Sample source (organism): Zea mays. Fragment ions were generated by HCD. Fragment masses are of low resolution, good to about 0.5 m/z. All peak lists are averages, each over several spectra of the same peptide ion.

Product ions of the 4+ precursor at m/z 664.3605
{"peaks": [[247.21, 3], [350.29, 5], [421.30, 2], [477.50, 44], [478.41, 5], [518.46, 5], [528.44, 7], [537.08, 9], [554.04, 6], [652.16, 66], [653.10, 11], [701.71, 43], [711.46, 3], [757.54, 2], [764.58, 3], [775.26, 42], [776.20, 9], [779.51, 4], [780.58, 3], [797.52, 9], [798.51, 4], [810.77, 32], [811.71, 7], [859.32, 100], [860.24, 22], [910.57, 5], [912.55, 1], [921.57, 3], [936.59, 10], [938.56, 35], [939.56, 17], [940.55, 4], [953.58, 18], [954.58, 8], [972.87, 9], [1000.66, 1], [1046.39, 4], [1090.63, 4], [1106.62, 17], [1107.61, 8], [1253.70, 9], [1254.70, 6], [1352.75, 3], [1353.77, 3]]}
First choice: TDLHPFNIPAFVLVHPVAPREER
Match confidence: 99%
Alternative assignments: none
Mods: none | Elemental formula: C123H188N34O32 | Calculated monoisotopic mass: 2653.4129 Da | Cleavages seen: 10 of 22 | Order taken from the database: T1-P5, N7-I8, L13-V14, P16-V17, A18-R23
Interpreted peaks: 757.54: y6, 953.58: y8, 477.50: y8²⁺, 1090.63: y9, 652.16: y11²⁺, 701.71: y12²⁺, 775.26: y13²⁺, 810.77: y14²⁺, 859.32: y15²⁺, 972.87: y17²⁺, 1046.39: y18²⁺, 711.46: b6, 938.56: b8, 518.46: b9²⁺, 1106.62: b10, 554.04: b10²⁺, 1253.70: b11, 1352.75: b12, 936.59: y8-NH3, 921.57: b8-NH3, 797.52: a7, 910.57: a8, 939.56: b8 M+1, 954.58: y8 M+1, 1107.61: b10 M+1, 1254.70: b11 M+1, 1353.77: b12 M+1